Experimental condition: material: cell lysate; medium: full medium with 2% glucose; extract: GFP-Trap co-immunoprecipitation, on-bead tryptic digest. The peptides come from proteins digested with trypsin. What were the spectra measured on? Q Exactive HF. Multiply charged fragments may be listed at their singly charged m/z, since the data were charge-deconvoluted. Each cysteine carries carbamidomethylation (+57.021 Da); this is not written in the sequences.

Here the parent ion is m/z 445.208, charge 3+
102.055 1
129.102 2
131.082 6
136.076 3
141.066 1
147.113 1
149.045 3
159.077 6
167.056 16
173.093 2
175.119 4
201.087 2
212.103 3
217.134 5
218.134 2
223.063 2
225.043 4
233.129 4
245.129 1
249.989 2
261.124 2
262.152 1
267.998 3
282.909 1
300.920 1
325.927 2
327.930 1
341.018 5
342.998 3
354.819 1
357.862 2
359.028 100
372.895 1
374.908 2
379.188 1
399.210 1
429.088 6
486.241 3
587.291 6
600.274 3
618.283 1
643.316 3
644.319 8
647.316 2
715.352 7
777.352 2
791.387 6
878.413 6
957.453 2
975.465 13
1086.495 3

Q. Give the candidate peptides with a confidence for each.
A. ASAEPYQTSHSR
Match probability: 99%

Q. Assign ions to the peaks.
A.
mz,ion
102.055,immonium E
131.082,a2
136.076,immonium Y
141.066,b2-H2O
159.077,b2
175.119,y1
212.103,b3-H2O
262.152,y2
399.210,y3
486.241,y4
587.291,y5
715.352,y6
878.413,y7
957.453,y8-H2O
975.465,y8
1086.495,y9-H2O

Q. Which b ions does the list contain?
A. b2.